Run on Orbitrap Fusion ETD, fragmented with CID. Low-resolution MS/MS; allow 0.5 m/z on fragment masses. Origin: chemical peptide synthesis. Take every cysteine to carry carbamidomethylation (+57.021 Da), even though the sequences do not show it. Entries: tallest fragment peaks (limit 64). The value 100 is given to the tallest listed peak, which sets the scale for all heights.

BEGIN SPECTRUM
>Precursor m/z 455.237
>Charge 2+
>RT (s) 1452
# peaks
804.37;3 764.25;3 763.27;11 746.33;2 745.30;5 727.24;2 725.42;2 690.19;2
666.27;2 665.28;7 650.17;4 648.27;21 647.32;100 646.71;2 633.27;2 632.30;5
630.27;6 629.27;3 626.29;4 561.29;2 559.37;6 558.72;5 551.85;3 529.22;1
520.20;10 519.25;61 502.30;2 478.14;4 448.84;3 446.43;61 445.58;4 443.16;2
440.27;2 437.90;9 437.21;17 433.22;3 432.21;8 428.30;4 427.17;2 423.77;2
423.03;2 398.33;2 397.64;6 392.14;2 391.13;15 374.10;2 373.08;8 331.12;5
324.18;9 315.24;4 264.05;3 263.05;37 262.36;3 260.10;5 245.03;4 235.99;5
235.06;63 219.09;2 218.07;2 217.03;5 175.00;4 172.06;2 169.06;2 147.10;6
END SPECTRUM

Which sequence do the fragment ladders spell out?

From precursor m/z 455.237 and charge 2+, the neutral mass comes to 908.459 Da.

y series, reading in from the C-terminus, initial value water plus a proton (19.018):
y1 147.10: +128.08 = K/Q
y2 260.10: +113.00 = L/I
y3 331.12: +71.02 = A
y4 432.21: +101.09 = T
y5 519.25: +87.04 = S
y6 647.32: +128.07 = K/Q
Step from the final y ion to the whole peptide (MH+): 262.15 = perhaps D + F, or D + M(+15.99), or M + M, or V + Y (order unknown)

Take a proton (1.007) as the start and read the b series from the N-terminus:
b2 263.05: +262.04 = perhaps D + F, or D + M(+15.99), or M + M, or V + Y (order unknown)
b3 391.13: +128.08 = K/Q
b4 478.14: +87.01 = S
b6 650.17: +172.03 = perhaps A + T, or D + G (order unknown)
b7 763.27: +113.10 = L/I
MH+ minus water minus the last b ion: 128.19 = K/Q

So far the sequence reads [gap 262.04](K/Q)STAL(K/Q), with masses in place of the unread parts. Each L may be isoleucine.

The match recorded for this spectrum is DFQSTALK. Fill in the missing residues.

262.04: DF, 262.095 by calculation
The whole peptide comes to 908.460 Da, against 908.459 measured.

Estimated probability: 0.99
Explained peaks: 647.32 [y6], 235.06 [a2], 446.43 [parent-H2O++], 519.25 [y5], 263.05 [b2], 648.27 [y6 isotope], 391.13 [b3], 763.27 [b7], 520.20 [y5 isotope], 324.18 [y6++], 432.21 [y4], 373.08 [b3-H2O], 397.64 [y7++], 630.27 [y6-NH3], 147.10 [y1], 745.30 [b7-H2O], 331.12 [y3], 260.10 [y2], 632.30 [b6-H2O], 478.14 [b4], 650.17 [b6], 245.03 [b2-H2O], 629.27 [y6-H2O], 764.25 [b7 isotope], 433.22 [y4 isotope], 502.30 [y5-NH3], 392.14 [b3 isotope]